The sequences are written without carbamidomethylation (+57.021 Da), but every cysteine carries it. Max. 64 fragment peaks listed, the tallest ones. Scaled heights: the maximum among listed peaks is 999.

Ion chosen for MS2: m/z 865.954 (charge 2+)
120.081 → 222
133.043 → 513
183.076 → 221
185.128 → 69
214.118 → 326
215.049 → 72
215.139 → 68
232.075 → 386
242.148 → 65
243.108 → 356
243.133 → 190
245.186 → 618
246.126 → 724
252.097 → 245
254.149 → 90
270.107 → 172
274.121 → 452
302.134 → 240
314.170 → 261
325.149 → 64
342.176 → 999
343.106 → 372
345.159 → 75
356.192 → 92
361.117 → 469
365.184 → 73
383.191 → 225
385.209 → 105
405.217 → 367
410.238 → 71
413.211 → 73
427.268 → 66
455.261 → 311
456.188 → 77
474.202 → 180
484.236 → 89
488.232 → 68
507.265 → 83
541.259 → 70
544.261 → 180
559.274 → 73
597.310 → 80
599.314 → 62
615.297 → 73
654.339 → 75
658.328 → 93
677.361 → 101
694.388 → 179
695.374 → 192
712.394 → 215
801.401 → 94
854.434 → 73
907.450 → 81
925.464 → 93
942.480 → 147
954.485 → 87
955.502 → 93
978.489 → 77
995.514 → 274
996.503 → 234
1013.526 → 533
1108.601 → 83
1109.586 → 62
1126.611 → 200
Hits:
1. VNQIGSITEAIEACLL, 0.99
Modifications: only the fixed ones; Elemental formula: C74H127N19O26S; Theoretical neutral mass: 1729.8920 Da; Matched intensity: 58%; Backbone bonds with an ion: 10 of 15; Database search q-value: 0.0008; Protein's organism: Plasmodium berghei; Measured neutral mass: 1729.893 Da; Specificity: one end was not made by the enzyme; Residues the ladder does not order: V1-N2, G5-S6, T8-E9, E12-A13
Interpreted peaks: C(cam) immonium = 133.04; b2 = 214.12; y2 = 245.19; internal-TEA = 302.13; internal-EAI = 314.17; b3-NH3 = 325.15; b3 = 342.18; internal-EAC-H2O = 343.11; internal-ACL = 345.16; internal-NQI = 356.19; internal-EAC = 361.12; internal-AIEA = 385.21; y3 = 405.22; internal-NQIG = 413.21; a4 = 427.27; b4 = 455.26; internal-IEAC = 474.20; b6 = 599.31; b7-H2O = 694.39; b7-NH3 = 695.37; b7 = 712.39; b9-NH3 = 925.46; b9 = 942.48; b10-H2O = 995.51; b10-NH3 = 996.50; b10 = 1013.53; b11-H2O = 1108.60; b11-NH3 = 1109.59; b11 = 1126.61

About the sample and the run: The enzyme used for digestion was trypsin. Source instrument: Q Exactive Plus.